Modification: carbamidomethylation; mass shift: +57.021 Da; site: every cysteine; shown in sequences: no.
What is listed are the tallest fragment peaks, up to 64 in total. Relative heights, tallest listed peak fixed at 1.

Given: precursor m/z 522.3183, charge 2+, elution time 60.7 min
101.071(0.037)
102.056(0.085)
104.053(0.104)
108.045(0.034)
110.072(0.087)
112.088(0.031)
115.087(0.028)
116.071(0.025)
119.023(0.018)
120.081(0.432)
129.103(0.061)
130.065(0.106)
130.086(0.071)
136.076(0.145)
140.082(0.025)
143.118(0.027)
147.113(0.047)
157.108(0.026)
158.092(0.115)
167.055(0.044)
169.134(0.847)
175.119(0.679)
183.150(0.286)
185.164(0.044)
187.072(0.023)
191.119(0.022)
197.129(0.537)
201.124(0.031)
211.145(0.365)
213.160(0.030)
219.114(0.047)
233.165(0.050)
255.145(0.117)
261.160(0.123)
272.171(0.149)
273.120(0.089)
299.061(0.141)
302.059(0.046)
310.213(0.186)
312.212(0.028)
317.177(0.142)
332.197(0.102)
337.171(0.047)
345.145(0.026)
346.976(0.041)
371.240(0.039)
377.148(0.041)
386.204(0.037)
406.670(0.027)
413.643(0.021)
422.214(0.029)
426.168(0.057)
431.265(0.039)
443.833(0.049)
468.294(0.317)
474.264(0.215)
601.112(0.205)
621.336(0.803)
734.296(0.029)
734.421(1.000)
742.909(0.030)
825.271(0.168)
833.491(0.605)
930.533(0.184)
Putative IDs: {"LPVIFAIDR": "99%"}
PTMs: none; Chemical formula: C50H82N12O12; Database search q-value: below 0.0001; Precursor neutral mass: 1042.622 Da
Identified fragments: 112.088: imm R-NH3 | 120.081: imm F | 157.108: y_1-H2O | 158.092: y_1-NH3 | 169.134: internal-PV-CO | 175.119: y_1 | 183.150: a_2 | 185.164: internal-VI-CO | 191.119: internal-FA-CO | 197.129: internal-PV | 211.145: b_2 | 213.160: internal-VI | 219.114: internal-FA | 233.165: internal-IF-CO | 261.160: internal-IF | 273.120: y_2-NH3 | 310.213: b_3 | 332.197: internal-IFA | 386.204: y_3-NH3 | 431.265: internal-VIFA | 474.264: y_4 | 621.336: y_5 | 734.421: y_6 | 833.491: y_7 | 930.533: y_8

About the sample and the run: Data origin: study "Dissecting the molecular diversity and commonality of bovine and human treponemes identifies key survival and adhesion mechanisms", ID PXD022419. Experimental condition: material: cell pellet. The enzyme used for digestion was trypsin. Recorded on Q Exactive.